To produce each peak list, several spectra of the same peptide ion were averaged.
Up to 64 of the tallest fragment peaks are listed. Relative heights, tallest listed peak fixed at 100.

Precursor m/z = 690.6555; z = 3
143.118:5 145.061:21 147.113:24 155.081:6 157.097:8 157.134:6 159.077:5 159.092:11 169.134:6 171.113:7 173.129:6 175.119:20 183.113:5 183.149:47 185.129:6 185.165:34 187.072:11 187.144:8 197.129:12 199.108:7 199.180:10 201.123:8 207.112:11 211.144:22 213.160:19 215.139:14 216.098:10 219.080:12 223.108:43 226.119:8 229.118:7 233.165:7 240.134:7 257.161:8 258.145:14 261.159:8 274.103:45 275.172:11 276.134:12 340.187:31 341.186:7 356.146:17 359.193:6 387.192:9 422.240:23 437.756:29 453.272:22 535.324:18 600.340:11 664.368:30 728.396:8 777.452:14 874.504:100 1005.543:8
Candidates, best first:
#1 SGEIDM[Oxidation]TNNSMPIELFQK [85%]
#2 SGEIDMTNNSM[Oxidation]PIELFQK [15%]
Modifications: oxidation on M6
Elemental formula: C87H140N22O32S2
Theoretical neutral mass: 2068.9445 Da
Explained intensity: 68%
Bonds covered: 11 of 17
Peaks accounted for under the best match: b2 at 145.061, y1 at 147.113, int(GE-CO) at 159.077, int(PI-CO) at 183.149, int(GE) at 187.072, int(ID-CO) at 201.123, int(PI) at 211.144, int(TN) at 216.098, int(SM) at 219.080, int(ID) at 229.118, int(LF-CO) at 233.165, y2-H2O at 257.161, y2-NH3 at 258.145, int(LF) at 261.159, b3 at 274.103, y2 at 275.172, int(FQ) at 276.134, int(PIE) at 340.187, int(PIE) 13C at 341.186, a4 at 359.193, b4 at 387.192, y3 at 422.240, y7^2 at 437.756, int(PIEL) at 453.272, y4 at 535.324, int(PIELF) at 600.340, y5 at 664.368, int(PIELFQ) at 728.396, y6 at 777.452, y7 at 874.504, y8 at 1005.543

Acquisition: Sampled organism(s): Escherichia coli. Fragmentation = HCD.